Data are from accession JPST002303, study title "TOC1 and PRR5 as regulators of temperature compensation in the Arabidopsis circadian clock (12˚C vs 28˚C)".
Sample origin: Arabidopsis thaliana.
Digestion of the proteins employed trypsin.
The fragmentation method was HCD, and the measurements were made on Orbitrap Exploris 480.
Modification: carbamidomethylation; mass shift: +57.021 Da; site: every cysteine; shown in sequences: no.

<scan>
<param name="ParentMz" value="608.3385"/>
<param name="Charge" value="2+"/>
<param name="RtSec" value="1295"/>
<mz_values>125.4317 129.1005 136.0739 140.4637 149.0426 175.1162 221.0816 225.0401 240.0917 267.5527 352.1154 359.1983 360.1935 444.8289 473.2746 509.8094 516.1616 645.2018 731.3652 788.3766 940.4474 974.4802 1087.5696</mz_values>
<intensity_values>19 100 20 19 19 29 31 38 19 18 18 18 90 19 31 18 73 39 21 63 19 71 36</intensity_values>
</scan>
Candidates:
* KLSVGGSVEPSR (firm)
Theoretical neutral mass: 1214.6619 Da | Cleavages seen: 6 of 11
Fragment annotation: [(175.1162, "y1"), (359.1983, "y3"), (731.3652, "y7"), (788.3766, "y8"), (974.4802, "y10"), (1087.5696, "y11")]